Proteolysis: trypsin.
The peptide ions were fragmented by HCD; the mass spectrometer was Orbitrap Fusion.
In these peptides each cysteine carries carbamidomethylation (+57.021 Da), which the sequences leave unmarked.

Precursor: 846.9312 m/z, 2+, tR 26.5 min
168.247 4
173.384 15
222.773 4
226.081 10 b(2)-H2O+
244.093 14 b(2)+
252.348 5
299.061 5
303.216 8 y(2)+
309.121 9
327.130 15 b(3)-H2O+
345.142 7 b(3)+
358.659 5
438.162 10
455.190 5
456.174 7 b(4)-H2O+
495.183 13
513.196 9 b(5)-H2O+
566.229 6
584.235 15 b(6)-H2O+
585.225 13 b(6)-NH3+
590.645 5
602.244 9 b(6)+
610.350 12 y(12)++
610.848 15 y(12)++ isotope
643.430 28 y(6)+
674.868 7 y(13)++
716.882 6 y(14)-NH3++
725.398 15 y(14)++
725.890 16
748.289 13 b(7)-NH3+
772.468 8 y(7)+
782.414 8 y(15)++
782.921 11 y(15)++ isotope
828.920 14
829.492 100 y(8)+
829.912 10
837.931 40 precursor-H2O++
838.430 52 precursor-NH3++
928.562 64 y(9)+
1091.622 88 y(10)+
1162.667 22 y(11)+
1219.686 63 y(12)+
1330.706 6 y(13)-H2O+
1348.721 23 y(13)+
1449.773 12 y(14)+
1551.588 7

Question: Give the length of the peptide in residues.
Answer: Its length is 16 residues.

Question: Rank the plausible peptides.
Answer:
  ENTEGAYVGEGGLLRK, almost certain, 99%